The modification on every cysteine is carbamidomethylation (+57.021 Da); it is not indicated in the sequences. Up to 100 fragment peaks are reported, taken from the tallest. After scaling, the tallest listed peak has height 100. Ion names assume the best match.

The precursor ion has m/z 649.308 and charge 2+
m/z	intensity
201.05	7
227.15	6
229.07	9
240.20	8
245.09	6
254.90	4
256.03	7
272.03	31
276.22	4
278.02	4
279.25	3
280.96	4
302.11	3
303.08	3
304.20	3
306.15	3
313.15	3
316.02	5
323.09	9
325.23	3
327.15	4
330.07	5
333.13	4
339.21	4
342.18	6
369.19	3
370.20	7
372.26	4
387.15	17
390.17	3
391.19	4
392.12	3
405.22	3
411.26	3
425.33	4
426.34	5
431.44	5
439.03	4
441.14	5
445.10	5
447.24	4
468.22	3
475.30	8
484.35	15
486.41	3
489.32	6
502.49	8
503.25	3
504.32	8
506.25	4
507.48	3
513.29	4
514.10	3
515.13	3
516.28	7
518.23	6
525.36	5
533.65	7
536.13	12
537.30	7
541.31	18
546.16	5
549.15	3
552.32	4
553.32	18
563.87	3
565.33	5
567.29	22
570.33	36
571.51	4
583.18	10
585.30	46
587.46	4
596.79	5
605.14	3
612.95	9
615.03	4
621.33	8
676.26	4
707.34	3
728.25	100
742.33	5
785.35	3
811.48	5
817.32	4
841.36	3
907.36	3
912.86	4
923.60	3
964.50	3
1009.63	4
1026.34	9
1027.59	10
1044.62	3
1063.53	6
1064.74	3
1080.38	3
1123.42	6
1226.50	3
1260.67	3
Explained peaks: y2 (272.03) | y3 (387.15) | y6 (728.25) | y7 (841.36) | b2 (229.07) | b5 (570.33) | b9 (1026.34) | b10 (1123.42) | y3-H2O (369.19) | y4-H2O (484.35) | b3-H2O (325.23) | b5-H2O (552.32) | b5-NH3 (553.32) | a2 (201.05) | b5 M+1 (571.51)
Call: VENNIPEDDPR (99%)
Mods: none
Intensity explained: 36%
Cleavages seen: 6 of 10
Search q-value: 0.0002
Measured neutral mass: 1296.601 Da
Residues the ladder does not order: V1-E2, P6-D8

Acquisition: Species: Leishmania donovani. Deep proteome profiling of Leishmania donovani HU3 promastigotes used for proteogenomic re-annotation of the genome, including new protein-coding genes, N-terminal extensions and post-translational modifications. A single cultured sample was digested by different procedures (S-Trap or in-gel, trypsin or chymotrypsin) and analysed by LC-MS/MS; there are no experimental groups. Recorded for this sample: strain: HU3; material: promastigote cells; time: mid-logarithmic growth phase; medium: RPMI with 10% fetal bovine serum and hemin. The peptides come from proteins digested with trypsin. Measured on LTQ Orbitrap Velos. The fragment scans are low resolution (about ±0.5 m/z).